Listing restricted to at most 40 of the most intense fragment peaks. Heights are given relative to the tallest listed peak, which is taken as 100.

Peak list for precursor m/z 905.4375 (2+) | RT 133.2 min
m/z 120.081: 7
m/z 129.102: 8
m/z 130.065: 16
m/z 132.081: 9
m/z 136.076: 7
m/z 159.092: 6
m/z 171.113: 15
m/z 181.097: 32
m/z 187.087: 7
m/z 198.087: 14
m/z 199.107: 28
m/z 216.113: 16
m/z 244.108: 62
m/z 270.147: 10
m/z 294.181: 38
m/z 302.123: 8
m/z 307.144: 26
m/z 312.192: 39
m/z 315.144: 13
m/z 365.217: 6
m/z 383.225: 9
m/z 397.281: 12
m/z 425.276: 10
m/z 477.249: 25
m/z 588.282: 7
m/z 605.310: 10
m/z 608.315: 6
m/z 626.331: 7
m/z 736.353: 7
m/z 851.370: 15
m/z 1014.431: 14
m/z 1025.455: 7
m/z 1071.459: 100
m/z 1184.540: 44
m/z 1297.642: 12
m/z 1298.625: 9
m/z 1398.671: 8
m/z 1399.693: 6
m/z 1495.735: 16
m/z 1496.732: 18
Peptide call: GWAPTLIGYS(+27.99)MQGLC(+57.02)K
Confidence: 90%
Modified residues: formylation on S10 and carbamidomethylation on C15; Elemental formula: C81H124N20O23S2; Intensity explained: 84%; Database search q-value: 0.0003; Protein match: Solute carrier family 25 member 3 (Slc25a3, Q8VEM8); Taxon: Mus musculus; Neutral mass: 1808.860 Da; Residues the ladder does not order: G1-W2, G13-L14, C15-K16
Annotated peaks: 129.102 [y1-18], 136.076 [Imm-Y], 159.092 [Imm-W], 171.113 [int(IG)], 181.097 [int(PT-18)], 199.107 [int(PT)], 216.113 [a2], 244.108 [b2], 270.147 [int(APT)], 294.181 [int(PTL-18)], 307.144 [y2], 312.192 [int(PTL)], 315.144 [b3], 425.276 [int(PTLI)], 477.249 [y4], 588.282 [y5-17], 605.310 [y5], 608.315 [b6-18], 626.331 [b6], 736.353 [y6], 851.370 [y7], 1014.431 [y8], 1071.459 [y9], 1184.540 [y10], 1297.642 [y11], 1398.671 [y12], 1495.735 [y13], 1496.732 [y13 iso1]

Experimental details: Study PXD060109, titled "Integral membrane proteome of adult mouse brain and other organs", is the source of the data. Organism: Mus musculus. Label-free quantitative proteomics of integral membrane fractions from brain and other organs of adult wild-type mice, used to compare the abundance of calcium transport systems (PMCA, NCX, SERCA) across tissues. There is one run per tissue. Experimental condition: genotype: wild type; material: heart; extract: integral membrane fraction (carbonate-extracted); time: adult. Protease: trypsin.